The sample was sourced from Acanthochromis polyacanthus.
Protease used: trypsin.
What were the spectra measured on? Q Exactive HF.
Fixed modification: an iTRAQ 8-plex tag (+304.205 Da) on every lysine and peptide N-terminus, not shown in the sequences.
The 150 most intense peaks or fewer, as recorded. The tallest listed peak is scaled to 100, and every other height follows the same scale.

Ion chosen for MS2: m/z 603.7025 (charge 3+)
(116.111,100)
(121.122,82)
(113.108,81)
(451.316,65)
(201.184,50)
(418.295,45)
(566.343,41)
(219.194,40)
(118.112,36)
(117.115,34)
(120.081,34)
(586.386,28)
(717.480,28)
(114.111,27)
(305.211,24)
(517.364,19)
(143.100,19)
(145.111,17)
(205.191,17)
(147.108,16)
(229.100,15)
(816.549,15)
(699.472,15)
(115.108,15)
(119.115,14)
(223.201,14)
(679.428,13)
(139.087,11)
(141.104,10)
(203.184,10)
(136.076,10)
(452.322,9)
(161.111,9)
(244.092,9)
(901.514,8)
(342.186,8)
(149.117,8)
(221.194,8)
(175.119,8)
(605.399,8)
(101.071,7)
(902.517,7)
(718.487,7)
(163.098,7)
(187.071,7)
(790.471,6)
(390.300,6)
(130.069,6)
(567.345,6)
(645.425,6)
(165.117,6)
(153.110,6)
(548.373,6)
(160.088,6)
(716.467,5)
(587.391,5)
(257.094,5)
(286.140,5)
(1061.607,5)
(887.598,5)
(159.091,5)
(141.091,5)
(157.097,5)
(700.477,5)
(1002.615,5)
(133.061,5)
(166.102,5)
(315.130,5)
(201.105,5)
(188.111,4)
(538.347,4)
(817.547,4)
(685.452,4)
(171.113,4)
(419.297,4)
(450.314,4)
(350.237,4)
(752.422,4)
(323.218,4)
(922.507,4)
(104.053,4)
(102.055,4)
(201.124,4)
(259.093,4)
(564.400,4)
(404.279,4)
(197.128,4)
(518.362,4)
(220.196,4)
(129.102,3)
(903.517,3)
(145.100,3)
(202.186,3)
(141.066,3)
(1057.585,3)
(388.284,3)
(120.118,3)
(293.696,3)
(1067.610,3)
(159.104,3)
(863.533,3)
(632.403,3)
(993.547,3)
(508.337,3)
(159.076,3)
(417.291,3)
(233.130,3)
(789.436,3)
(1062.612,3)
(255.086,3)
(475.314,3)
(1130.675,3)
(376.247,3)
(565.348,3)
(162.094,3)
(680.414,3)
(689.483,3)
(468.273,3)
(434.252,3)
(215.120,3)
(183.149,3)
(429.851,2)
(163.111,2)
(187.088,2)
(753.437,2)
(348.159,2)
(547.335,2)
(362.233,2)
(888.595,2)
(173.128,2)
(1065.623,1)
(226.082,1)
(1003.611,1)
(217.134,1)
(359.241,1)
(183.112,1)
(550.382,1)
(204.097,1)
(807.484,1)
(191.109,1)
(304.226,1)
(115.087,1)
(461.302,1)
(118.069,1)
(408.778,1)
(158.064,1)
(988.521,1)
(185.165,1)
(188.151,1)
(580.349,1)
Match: LVSIVADQLDK (high, 99%)
PTMs: only the fixed ones
Formula: C67[13C]14H141N19[15N]2O24
Precursor mass error: -0.7 ppm
Explained intensity: 56%
Backbone bonds with an ion: 9 of 10
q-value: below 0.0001
Protein match: UDP-N-acetylglucosamine--peptide N-acetylglucosaminyltransferase 110 kDa subunit (A0A3Q1EM85)
Protein positions: 489-499
Protein's organism: Acanthochromis polyacanthus
Fragment matches: 101.071 = immonium Q | 113.108 = reporter | 114.111 = reporter | 115.108 = reporter | 116.111 = reporter | 117.115 = reporter | 118.112 = reporter | 119.115 = reporter | 120.118 = reporter | 121.122 = reporter | 286.140 = int VAD | 305.211 = tag ion | 315.130 = int ADQ | 390.300 = a1 | 418.295 = b1 | 419.297 = b1 isotope | 451.316 = y1 | 452.322 = y1 isotope | 517.364 = b2 | 566.343 = y2 | 567.345 = y2 isotope | 586.386 = b3-H2O | 587.391 = b3-H2O isotope | 679.428 = y3 | 689.483 = a4 | 699.472 = b4-H2O | 700.477 = b4-H2O isotope | 717.480 = b4 | 718.487 = b4 isotope | 790.471 = y4-NH3 | 807.484 = y4 | 816.549 = b5 | 817.547 = b5 isotope | 887.598 = b6 | 888.595 = b6 isotope | 922.507 = y5 | 993.547 = y6 | 1002.615 = b7 | 1003.611 = b7 isotope | 1130.675 = b8